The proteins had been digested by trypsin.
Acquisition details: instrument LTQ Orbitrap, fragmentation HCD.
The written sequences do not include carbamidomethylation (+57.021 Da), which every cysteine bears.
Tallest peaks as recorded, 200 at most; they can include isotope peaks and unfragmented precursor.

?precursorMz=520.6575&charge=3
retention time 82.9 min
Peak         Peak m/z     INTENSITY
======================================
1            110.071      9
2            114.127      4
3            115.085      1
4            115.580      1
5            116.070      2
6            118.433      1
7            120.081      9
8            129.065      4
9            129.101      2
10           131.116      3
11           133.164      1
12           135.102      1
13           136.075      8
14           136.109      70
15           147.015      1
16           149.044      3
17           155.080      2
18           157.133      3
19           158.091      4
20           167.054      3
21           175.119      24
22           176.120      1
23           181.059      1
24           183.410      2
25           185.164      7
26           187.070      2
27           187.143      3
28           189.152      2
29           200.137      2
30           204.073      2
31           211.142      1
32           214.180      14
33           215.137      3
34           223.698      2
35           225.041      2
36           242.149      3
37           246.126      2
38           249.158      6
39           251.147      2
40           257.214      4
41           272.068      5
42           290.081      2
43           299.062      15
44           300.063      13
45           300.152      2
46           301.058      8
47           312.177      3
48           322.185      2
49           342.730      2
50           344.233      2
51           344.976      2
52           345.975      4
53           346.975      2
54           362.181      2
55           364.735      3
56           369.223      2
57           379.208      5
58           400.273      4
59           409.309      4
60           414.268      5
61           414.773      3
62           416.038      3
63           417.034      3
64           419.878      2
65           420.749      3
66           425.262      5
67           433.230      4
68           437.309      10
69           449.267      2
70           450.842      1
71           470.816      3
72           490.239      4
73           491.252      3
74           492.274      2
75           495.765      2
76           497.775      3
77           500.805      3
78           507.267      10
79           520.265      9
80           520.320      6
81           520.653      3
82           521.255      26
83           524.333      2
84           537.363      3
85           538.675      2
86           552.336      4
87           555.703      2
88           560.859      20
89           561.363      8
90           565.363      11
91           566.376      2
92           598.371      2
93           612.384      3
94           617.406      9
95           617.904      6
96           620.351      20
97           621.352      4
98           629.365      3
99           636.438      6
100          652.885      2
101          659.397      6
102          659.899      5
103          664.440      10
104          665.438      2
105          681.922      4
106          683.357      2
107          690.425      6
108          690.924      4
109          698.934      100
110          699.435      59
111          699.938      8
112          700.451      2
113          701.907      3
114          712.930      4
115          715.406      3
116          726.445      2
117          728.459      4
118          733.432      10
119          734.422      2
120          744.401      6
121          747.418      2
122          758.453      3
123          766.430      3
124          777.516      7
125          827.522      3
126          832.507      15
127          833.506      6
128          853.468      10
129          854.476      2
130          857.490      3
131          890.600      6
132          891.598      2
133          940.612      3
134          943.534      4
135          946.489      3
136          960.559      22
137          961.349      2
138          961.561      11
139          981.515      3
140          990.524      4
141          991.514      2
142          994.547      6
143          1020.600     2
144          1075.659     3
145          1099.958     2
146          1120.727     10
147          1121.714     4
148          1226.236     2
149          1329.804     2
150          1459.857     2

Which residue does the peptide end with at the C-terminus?
R, that is, arginine.

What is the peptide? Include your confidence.
(+32.06)-MYIK(+32.06)QVIIQGFR, probability 90%

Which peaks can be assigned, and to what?
698.93 y11++, 136.11 a1, 699.44 y11++ isotope, 175.12 y1, 960.56 y8, 560.86 y9++, 620.35 y5, 832.51 y7, 961.56 y8 isotope, 565.36 internal YIK(+32.06)Q, 733.43 y6, 507.27 y4, 437.31 internal YIK(+32.06), 1120.73 y9, 617.41 y10++, 120.08 imm(F), 699.94 y11++ 2nd isotope, 136.08 imm(Y), 561.36 y9++ isotope, 617.90 y10++ isotope, 690.43 y11-NH3++, 833.51 y7 isotope, 414.27 b6++, 379.21 y3, 690.92 y11-NH3++ isotope, 490.24 y4-NH3, 158.09 y1-NH3, 728.46 b5, 621.35 y5 isotope, 943.53 y8-NH3, 364.74 b5++, 827.52 b6, 520.65 p+++, 414.77 b6++ isotope, 470.82 b7++, 940.61 b7, 242.15 internal IQ, 322.19 y2, 362.18 y3-NH3, 176.12 y1 isotope

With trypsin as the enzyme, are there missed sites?
The peptide contains none.

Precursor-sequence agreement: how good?
Calculated m/z: 520.6576; error: -0.1 ppm.

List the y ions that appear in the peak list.
y1, y2, y3, y4, y5, y6, y7, y8, y9, y10 and y11.

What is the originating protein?
Structural maintenance of chromosomes protein 3 (Smc3, Q9CW03), residues 1 to 12.